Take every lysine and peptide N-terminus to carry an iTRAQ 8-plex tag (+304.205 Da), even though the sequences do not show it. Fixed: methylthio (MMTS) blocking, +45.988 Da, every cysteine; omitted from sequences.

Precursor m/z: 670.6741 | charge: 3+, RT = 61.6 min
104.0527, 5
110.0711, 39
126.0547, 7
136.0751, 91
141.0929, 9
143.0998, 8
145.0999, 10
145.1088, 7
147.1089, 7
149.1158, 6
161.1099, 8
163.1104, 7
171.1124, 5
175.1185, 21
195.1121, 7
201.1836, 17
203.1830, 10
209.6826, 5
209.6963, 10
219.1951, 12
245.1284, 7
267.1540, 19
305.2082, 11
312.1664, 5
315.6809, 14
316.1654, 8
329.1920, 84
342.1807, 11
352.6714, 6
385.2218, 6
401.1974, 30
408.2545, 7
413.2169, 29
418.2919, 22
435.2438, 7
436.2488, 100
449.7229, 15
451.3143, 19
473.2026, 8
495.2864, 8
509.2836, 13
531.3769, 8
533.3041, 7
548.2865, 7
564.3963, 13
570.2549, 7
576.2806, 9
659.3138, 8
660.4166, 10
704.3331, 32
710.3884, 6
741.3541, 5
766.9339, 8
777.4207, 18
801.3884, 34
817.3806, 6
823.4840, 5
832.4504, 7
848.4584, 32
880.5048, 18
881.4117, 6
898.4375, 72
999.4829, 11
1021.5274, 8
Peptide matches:
#1 MPPFAYTPPPYDGPR (99%)
Modified residues: only the fixed ones
Formula: C88[13C]7H136N21[15N]O24S
Calculated mass: 2009.0024 Da
Precursor error: -0.9 ppm
Explained intensity: 63%
Cleavages seen: 10 of 14
Order not fixed by the main ion series: P3-F4, P10-D12, G13-P14
Interpreted peaks: {"104.0527": "imm. M", "136.0751": "imm. Y", "175.1185": "y1", "195.1121": "int. PP", "245.1284": "int. PF", "312.1664": "y3-NH3", "316.1654": "int. PFA", "329.1920": "y3", "342.1807": "int. PPF", "352.6714": "y6^2+", "401.1974": "y7^2+", "408.2545": "a1", "413.2169": "int. PPFA", "436.2488": "b1", "449.7229": "y8^2+", "473.2026": "int. PPYD", "533.3041": "b2", "570.2549": "int. PPPYD", "576.2806": "int. PPFAY", "704.3331": "y6", "777.4207": "b4", "801.3884": "y7", "848.4584": "b5", "881.4117": "y8-NH3", "898.4375": "y8", "999.4829": "y9"}

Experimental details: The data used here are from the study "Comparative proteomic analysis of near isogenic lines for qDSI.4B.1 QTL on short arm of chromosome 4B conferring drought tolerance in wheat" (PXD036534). Sample organism: Triticum aestivum. Sample details: strain: near-isogenic line pair qDSI.4B.1-8; material: flag leaf; time: 7 days after anthesis; fraction: 8. The protease here was trypsin. The mass spectrometer used for acquisition was Q Exactive HF.